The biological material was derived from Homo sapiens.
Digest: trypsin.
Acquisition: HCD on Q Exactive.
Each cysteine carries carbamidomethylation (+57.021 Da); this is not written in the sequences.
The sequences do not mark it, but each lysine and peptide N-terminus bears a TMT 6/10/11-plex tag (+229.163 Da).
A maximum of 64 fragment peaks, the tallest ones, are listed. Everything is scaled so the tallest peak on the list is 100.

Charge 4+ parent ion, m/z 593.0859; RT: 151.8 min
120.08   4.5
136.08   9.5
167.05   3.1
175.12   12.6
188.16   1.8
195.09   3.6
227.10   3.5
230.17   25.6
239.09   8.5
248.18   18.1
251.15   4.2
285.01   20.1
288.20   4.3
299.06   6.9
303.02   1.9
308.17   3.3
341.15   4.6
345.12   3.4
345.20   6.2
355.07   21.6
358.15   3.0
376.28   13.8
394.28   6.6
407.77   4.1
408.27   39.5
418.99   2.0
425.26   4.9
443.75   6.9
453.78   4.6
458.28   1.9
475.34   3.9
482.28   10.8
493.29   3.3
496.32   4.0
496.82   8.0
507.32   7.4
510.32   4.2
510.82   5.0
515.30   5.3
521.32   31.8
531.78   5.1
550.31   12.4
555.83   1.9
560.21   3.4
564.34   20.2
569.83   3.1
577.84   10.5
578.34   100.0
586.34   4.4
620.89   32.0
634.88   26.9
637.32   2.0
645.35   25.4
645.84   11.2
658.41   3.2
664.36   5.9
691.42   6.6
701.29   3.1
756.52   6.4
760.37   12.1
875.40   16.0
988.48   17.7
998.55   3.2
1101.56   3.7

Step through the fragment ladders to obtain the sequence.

The precursor ion at m/z 593.0859 carries charge 4+, so its neutral mass is 2368.314 Da.

Here is the y series, read from the C-terminus and starting from water plus a proton (19.018):
y1 175.12: +156.10 = R
y2 288.20: +113.08 = L/I
y3 425.26: +137.06 = H
y4 482.28: +57.02 = G
y5 645.35: +163.07 = Y
y6 760.37: +115.02 = D
y7 875.40: +115.03 = D
y8 988.48: +113.08 = L/I
y9 1101.56: +113.08 = L/I
The whole peptide (MH+) lies 1267.76 above the last y ion, matching a gap, not read here

b series from the N-terminal end, starting value H+ (1.007):
b1 345.20: +344.19 = D with the terminal +229.16
b2 458.28: +113.08 = L/I

The complement of y 1101.56 lies 810.49 from b 458.28: a gap, not read here

These singly charged ions give only part of the sequence: DL[810.49 Da]LLDDYGHLR. Any L could be I.

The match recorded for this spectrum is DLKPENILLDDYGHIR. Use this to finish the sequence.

The gap of 810.49 is K(tmt)PENI, calculated 810.480.
Whole peptide: calculated 2368.316 Da, measured 2368.314.

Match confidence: firm, 99%
Peaks accounted for: 136.08 -> imm Y | 175.12 -> y1 | 195.09 -> GH internal | 227.10 -> PE internal | 230.17 -> whole tag | 251.15 -> HI internal | 288.20 -> y2 | 308.17 -> GHI internal | 341.15 -> PEN internal | 345.20 -> b1 | 358.15 -> YGH internal | 408.27 -> b3++ | 425.26 -> y3 | 458.28 -> b2 | 482.28 -> y4 | 521.32 -> b5++ | 569.83 -> b6-NH3++ | 578.34 -> b6++ | 634.88 -> b7++ | 645.35 -> y5 | 691.42 -> b8++ | 760.37 -> y6 | 875.40 -> y7 | 988.48 -> y8 | 1101.56 -> y9